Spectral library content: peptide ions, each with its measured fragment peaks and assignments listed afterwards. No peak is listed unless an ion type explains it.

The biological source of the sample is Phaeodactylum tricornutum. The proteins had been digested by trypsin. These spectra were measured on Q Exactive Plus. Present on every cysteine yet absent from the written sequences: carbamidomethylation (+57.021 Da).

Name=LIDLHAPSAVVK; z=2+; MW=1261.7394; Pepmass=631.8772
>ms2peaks
110.071[57%] (H immonium)
129.102[100%] (y1-18)
130.086[47%] (y1-17)
147.112[66%] (y1)
199.180[42%] (a2)
227.174[12%] (b2)
246.180[18%] (y2)
256.129[8%] (int APS)
322.185[8%] (int LHA)
342.201[41%] (b3)
355.197[14%] (int PSAV)
366.176[12%] (int DLH)
404.736[17%] (y8^2)
437.211[13%] (int DLHA)
518.789[10%] (y10^2)
564.348[9%] (a5)
575.327[10%] (y11^2)
592.338[9%] (b5)
600.368[35%] (y6)
663.380[27%] (b6)
671.404[31%] (y7)
808.467[18%] (y8)
918.499[8%] (b9)
1017.561[9%] (b10)
1036.569[9%] (y10)
Posterior probability: 0.99

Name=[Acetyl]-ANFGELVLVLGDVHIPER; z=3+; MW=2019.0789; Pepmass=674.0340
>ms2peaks
175.118[45%] (y1)
185.164[60%] (int LV-28)
213.159[67%] (int LV)
215.139[9%] (int EL-28)
228.097[82%] (b2)
234.124[13%] (int NF-28)
243.133[12%] (int EL)
262.119[12%] (int NF)
300.154[16%] (int GEL)
326.241[16%] (int LVL)
342.202[12%] (int ELV)
347.170[20%] (a3)
375.166[16%] (b3)
399.222[20%] (int GELV)
401.214[76%] (y3)
415.160[11%] (b4-17)
432.188[16%] (b4)
514.296[19%] (y4)
518.285[14%] (y9^2)
651.355[16%] (y5)
732.421[16%] (y6-18)
750.425[36%] (y6)
865.463[12%] (y7)
922.473[100%] (y8)
1035.564[98%] (y9)
1134.615[34%] (y10)
1247.713[17%] (y11)
Posterior probability: 0.99

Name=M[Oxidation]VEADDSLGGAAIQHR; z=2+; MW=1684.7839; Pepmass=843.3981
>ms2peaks
175.119[89%] (y1)
219.115[96%] (a2)
247.109[45%] (b2)
312.177[32%] (y2)
376.151[53%] (b3)
624.357[26%] (y5)
809.430[100%] (y8)
922.534[36%] (y9)
1239.591[80%] (y12)
1310.642[42%] (y13)
Posterior probability: 0.99

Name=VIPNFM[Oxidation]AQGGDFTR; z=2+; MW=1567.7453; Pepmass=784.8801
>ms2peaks
120.080[100%] (F immonium)
175.119[65%] (y1)
185.164[50%] (a2)
213.159[13%] (b2)
359.169[38%] (int PNF)
423.231[20%] (y3)
595.280[14%] (y5)
646.800[33%] (y12-64^2)
652.299[59%] (y6)
678.800[66%] (y12^2)
780.361[50%] (y7)
851.396[60%] (y8)
934.430[25%] (y9-64)
998.435[22%] (y9)
1081.495[34%] (y10-64)
1145.505[21%] (y10)
1195.545[12%] (y11-64)
1259.554[11%] (y11)
1292.590[42%] (y12-64)
1356.595[26%] (y12)
Posterior probability: 0.99